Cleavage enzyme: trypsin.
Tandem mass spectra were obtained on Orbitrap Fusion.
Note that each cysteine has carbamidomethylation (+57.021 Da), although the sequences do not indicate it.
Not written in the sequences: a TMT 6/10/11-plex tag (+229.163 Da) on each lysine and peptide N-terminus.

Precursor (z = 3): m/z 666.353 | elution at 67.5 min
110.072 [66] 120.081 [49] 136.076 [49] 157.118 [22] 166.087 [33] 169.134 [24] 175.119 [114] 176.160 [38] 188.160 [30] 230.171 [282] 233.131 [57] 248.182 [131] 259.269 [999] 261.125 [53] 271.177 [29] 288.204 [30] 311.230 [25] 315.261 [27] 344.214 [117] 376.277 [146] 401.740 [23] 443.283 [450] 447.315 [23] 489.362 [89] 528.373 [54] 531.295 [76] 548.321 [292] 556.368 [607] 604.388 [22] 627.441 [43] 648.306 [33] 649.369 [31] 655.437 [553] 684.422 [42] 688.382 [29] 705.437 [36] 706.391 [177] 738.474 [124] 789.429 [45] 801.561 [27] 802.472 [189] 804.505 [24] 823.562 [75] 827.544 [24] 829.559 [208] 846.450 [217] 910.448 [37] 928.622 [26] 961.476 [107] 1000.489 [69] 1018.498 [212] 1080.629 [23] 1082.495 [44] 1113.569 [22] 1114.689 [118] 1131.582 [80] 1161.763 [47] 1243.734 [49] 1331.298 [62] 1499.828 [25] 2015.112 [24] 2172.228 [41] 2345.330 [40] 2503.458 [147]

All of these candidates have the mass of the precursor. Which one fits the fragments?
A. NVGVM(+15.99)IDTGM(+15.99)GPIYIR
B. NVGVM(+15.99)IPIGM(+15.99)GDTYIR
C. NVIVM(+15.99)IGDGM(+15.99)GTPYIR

C, which is NVIVM(+15.99)IGDGM(+15.99)GTPYIR.

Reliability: 99%
Marked peaks: 136.076: Y immonium, 175.119: y(1), 230.171: whole tag, 233.131: internal PY-CO, 261.125: internal PY, 271.177: y(2)-NH3, 288.204: y(2), 344.214: b(1), 443.283: b(2), 528.373: a(3), 531.295: y(4)-NH3, 548.321: y(4), 556.368: b(3), 627.441: a(4), 649.369: y(5), 655.437: b(4), 688.382: y(6)-H2O, 706.391: y(6), 738.474: b(5)-CH4SO, 789.429: y(7)-CH4SO, 802.472: b(5), 846.450: y(8)-CH4SO, 910.448: y(8), 961.476: y(9)-CH4SO, 1018.498: y(10)-CH4SO, 1080.629: b(9)-CH4SO, 1082.495: y(10), 1131.582: y(11)-CH4SO